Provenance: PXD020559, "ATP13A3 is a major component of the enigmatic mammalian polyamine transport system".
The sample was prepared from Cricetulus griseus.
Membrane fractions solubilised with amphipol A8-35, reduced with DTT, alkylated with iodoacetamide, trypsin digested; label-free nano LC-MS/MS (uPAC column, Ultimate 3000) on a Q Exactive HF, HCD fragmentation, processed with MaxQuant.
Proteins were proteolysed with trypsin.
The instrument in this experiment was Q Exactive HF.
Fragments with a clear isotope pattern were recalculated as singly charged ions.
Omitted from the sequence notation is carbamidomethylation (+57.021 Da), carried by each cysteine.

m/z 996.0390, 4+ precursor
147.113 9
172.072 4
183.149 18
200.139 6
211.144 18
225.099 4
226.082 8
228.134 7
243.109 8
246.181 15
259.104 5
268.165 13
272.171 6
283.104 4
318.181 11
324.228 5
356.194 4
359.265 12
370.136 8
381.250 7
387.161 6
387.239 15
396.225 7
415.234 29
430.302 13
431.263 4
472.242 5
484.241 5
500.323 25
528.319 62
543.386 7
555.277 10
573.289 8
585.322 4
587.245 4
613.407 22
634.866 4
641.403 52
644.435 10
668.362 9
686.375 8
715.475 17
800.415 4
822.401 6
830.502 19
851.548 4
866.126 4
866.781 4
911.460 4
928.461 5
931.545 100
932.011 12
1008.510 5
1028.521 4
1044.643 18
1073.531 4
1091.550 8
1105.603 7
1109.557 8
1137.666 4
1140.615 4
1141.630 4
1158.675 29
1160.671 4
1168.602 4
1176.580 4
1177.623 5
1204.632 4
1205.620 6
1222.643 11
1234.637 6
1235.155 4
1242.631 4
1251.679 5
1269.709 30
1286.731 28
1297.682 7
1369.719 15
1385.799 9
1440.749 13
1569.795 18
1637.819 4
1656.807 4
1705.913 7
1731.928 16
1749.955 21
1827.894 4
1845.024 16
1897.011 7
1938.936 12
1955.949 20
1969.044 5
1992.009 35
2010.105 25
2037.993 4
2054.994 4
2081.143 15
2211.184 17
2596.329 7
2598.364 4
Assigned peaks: 147.113 = y1 | 246.181 = y2 | 359.265 = y3 | 430.302 = y4 | 543.386 = y5 | 644.435 = y6 | 715.475 = y7 | 830.502 = y8 | 931.545 = y9 | 1158.675 = y11 | 1286.731 = y12 | 1385.799 = y13 | 211.144 = b2 | 324.228 = b3 | 381.250 = b4 | 528.319 = b5 | 641.403 = b6 | 851.548 = b8 | 1137.666 = b11 | 1749.955 = b17 | 2010.105 = b19 | 2081.143 = b20 | 1105.603 = b21^2 | 1177.623 = b23^2 | 1234.637 = b24^2 | 2596.329 = b25 | 1269.709 = y12-17 | 634.866 = y12-18^2 | 1731.928 = b17-18 | 1845.024 = b18-18 | 183.149 = a2 | 500.323 = a5 | 613.407 = a6 | 172.072 = internal-GN | 200.139 = internal-QV-28 | 225.099 = internal-SH | 228.134 = internal-QV | 243.109 = internal-NQ | 259.104 = internal-SGN | 268.165 = internal-PIG | 318.181 = internal-IGF | 356.194 = internal-QVQ | 387.161 = internal-SGNQ | 396.225 = internal-PLGQ | 415.234 = internal-PIGF | 431.263 = internal-IGFI
Leading candidate: IPIGFIPLGQTSSLSHTLFAESGNQVQNITDATLAIVK
Reliability: very high, 98%
Modifications: none
Chemical formula: C179H290N46O56
Calculated monoisotopic mass: 3980.1259 Da
Matched intensity: 64%
Bonds covered: 25 of 37
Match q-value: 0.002
From protein: Acylglycerol kinase, mitochondrial (Agk, G3HGK7)
Protein positions: 147-184